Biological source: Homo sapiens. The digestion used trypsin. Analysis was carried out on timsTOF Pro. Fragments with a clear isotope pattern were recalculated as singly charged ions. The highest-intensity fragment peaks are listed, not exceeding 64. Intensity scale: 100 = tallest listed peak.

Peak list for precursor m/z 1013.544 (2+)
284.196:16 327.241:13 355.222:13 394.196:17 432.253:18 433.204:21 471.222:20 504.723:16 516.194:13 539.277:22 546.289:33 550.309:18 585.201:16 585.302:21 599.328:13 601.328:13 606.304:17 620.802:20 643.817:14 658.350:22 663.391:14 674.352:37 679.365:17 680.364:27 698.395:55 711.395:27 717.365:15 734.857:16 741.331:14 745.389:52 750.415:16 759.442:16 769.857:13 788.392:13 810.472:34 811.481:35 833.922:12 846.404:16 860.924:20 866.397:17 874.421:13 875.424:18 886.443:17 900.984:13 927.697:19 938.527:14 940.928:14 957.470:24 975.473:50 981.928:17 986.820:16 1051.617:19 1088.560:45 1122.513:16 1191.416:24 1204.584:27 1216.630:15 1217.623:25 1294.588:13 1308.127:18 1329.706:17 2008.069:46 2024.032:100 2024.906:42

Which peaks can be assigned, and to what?
433.204 -> y3 +EER, 546.289 -> y4 +L, 674.352 -> y5 +Q, 745.389 -> y6 +A, 874.421 -> y7 +Q(deam), 975.473 -> y8 +T, 1088.560 -> y9 +L, 1216.630 -> y10 +Q, 1329.706 -> y11 +I, 284.196 -> b3 +IIG, 810.472 -> b8, 938.527 -> b9 +Q, 1051.617 -> b10 +L, 957.470 -> y8-H2O, 679.365 -> b7-H2O, 680.364 -> b7-NH3, 811.481 -> b8 isotope

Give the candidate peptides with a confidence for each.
{"IIGAVDQIQLTQ(deam)AQLEER": "high"}

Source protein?
Caveolae-associated protein 1 (CAVIN1, Q6NZI2), residues 61 to 78.

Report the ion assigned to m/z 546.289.
Identity of m/z 546.289: y4 - the last 4 residues (LEER), charge 1+.